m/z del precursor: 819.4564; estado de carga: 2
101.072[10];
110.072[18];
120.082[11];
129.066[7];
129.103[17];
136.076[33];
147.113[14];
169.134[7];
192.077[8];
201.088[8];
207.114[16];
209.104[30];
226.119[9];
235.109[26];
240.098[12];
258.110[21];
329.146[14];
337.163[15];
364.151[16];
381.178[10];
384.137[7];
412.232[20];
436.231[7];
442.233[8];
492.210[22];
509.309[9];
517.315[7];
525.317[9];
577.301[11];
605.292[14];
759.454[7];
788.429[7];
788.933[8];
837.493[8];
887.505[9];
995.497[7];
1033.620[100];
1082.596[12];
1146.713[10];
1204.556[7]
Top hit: YAEQLPVAQIIHQK
Reliability: very high
PTMs: none; Chemical formula: C75H120N20O21; Share of listed intensity explained: 72%; Backbone bonds with an ion: 8 of 13; Species: Homo sapiens; Order not shown by the fragments: Y1-A2, P6-V7, A8-I10, H12-Q13
Fragment ions: 147.113 [y1] | 412.232 [y3] | 525.317 [y4] | 837.493 [y7] | 1033.620 [y9] | 517.315 [y9(2+)] | 1146.713 [y10] | 235.109 [b2] | 364.151 [b3] | 492.210 [b4] | 605.292 [b5] | 129.103 [y1-18] | 207.114 [a2] | 577.301 [a5] | 201.088 [AE internal] | 240.098 [EQ-18 internal] | 258.110 [EQ internal] | 329.146 [AEQ internal] | 442.233 [AEQL internal] | 509.309 [PVAQI internal] | 101.072 [imm Q] | 110.072 [imm H] | 136.076 [imm Y]

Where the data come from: The sample material stems from Homo sapiens. Sample details: material: cells; extract: HLA class I bound peptides (immunoprecipitation); fraction: SCX fraction 2. Fragmentation by HCD.